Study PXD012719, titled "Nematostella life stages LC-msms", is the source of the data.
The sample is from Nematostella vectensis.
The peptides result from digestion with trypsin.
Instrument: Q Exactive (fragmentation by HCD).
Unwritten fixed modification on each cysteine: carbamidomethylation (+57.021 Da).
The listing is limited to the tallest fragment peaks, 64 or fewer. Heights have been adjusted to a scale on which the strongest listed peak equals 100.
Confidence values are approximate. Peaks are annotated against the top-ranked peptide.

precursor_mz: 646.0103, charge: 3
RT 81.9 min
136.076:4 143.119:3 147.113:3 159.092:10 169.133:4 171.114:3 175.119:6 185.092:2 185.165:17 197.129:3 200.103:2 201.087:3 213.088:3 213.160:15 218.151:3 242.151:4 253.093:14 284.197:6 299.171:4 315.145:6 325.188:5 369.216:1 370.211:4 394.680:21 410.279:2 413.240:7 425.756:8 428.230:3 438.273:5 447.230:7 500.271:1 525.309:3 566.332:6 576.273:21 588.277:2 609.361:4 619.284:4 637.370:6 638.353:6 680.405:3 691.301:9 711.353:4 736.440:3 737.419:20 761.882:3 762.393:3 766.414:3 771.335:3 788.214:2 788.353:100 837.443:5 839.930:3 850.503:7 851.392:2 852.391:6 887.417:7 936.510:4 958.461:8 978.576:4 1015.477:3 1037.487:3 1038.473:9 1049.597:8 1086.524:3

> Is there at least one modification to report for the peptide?
No modification to report.

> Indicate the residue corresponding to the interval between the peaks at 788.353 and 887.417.
The two peaks differ by 99.064; this matches valine (V), residue mass 99.068.

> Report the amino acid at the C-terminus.
It is arginine (R).

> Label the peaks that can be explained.
175.119 [y1 +R]; 447.230 [y4 +SNA]; 576.273 [y5 +E]; 691.301 [y6 +D]; 788.353 [y7 +P]; 394.680 [y7²⁺]; 887.417 [y8 +V]; 958.461 [y9 +A]; 1086.524 [y10 +Q]; 762.393 [y15²⁺]; 213.160 [b2 +LV]; 284.197 [b3 +A]; 413.240 [b4 +E]; 609.361 [b6 +PV]; 680.405 [b7 +A]; 737.419 [b8 +G]; 850.503 [b9 +I]; 1049.597 [b11 +QA]; 771.335 [y7-NH3]; 185.165 [a2]; 143.119 [VA-CO internal]; 169.133 [PV-CO internal]; 171.114 [VA internal]; 185.092 [PD-CO internal]; 197.129 [PV internal]; 200.103 [QA internal]; 201.087 [AE internal]; 213.088 [PD internal]; 242.151 [IQ internal]; 299.171 [GIQ internal]; 325.188 [PVAG internal]; 370.211 [AGIQ internal]; 438.273 [PVAGI internal]; 566.332 [PVAGIQ internal]

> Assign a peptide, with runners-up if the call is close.
LVAEPVAGIQAVPDESNAR
Confidence in the match: very strong

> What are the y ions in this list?
y1, y4, y5, y6, y7, y8, y9, y10 and y15.